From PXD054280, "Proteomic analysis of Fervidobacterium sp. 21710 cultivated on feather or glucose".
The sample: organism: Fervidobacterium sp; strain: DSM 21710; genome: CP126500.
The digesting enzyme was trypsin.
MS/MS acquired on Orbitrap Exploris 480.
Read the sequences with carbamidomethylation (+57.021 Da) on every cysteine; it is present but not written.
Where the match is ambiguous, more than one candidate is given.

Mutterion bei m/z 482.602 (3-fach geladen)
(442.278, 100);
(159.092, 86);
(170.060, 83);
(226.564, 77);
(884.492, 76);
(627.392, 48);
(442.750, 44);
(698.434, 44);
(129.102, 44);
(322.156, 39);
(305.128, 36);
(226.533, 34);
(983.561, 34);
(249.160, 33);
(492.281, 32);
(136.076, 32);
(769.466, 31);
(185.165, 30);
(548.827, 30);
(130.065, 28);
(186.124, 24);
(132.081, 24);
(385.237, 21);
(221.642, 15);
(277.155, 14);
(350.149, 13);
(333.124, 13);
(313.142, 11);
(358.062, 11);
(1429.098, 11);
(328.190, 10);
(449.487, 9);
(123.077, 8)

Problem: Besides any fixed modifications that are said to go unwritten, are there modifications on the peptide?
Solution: No, nothing to report.

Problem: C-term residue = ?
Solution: Arginine, R.

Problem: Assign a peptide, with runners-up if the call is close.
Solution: WYLVDAAGKPLGR
Estimated confidence: high, 99%

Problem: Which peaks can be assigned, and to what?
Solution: 442.278 y4; 221.642 y4++; 627.392 y6 +GK; 698.434 y7 +A; 769.466 y8 +A; 385.237 y8++; 884.492 y9 +D; 442.750 y9++; 983.561 y10 +V; 492.281 y10++; 548.827 y11++ +L; 350.149 b2 +WY; 322.156 a2; 186.124 int. GK; 249.160 int. YL-CO; 277.155 int. YL; 136.076 imm(Y); 159.092 imm(W)